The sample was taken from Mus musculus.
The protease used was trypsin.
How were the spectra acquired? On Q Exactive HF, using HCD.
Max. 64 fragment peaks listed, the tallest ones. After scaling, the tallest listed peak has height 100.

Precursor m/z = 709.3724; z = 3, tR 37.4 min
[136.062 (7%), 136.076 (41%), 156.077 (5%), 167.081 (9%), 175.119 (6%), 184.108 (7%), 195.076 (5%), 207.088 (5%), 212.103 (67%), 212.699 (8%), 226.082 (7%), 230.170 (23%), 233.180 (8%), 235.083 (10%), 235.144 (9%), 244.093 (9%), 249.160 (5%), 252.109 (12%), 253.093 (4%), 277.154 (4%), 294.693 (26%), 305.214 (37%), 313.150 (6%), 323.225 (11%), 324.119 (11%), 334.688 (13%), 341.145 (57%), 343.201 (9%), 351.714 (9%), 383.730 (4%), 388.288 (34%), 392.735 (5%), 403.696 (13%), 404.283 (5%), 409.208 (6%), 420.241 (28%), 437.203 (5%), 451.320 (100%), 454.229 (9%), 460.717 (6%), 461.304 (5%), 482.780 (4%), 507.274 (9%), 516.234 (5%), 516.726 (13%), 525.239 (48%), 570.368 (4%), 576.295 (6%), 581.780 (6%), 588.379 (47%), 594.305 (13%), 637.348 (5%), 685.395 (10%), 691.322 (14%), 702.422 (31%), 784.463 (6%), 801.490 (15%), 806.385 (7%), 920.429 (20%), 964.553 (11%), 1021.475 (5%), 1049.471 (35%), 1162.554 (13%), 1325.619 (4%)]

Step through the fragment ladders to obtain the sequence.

Taking the precursor at m/z 709.3724 with its charge of 3+, we get a neutral mass of 2125.095 Da.

With water plus a proton (19.018) as the starting point, the y ladder from the C-terminus reads:
y1 451.320: +432.302 = K(+304.21)
y2 588.379: +137.059 = H
y3 702.422: +114.043 = N
y4 801.490: +99.068 = V
y5 964.553: +163.063 = Y
Step from the last y ion to MH+: 1161.55 = an unassigned stretch

b series, reading in from the N-terminus, initial value a proton (1.007):
b1 420.241: +419.234 = D with the terminal +304.21
b2 507.274: +87.033 = S
b3 594.305: +87.031 = S
b5 806.385: +212.080 = maybe D + P; order not shown
b6 920.429: +114.044 = N
b7 1049.471: +129.042 = E
b8 1162.554: +113.083 = L/I
b9 1325.619: +163.065 = Y

Result: (tmtpro)-DSS[212.080]NELYVNHK(tmtpro), incomplete where a mass is shown. I and L are not distinguished.

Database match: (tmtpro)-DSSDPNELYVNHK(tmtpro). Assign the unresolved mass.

212.080: DP, 212.080 by calculation
Its calculated mass is 2125.094 Da, and the precursor gives 2125.095.

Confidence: very high
Labelled peaks: 136.076 = immonium Y, 184.108 = internal PN-28, 212.103 = internal PN, 226.082 = internal NE-18, 244.093 = internal NE, 249.160 = internal LY-28, 252.109 = internal NH, 277.154 = internal LY, 294.693 = y2^2+, 305.214 = cleaved tag, 341.145 = internal PNE, 343.201 = y3-17^2+, 351.714 = y3^2+, 392.735 = y4-17^2+, 420.241 = b1, 451.320 = y1, 454.229 = internal PNEL, 482.780 = y5^2+, 507.274 = b2, 570.368 = y2-18, 576.295 = b3-18, 588.379 = y2, 594.305 = b3, 685.395 = y3-17, 691.322 = b4-18, 702.422 = y3, 784.463 = y4-17, 801.490 = y4, 806.385 = b5, 920.429 = b6, 964.553 = y5, 1021.475 = a7, 1049.471 = b7, 1162.554 = b8, 1325.619 = b9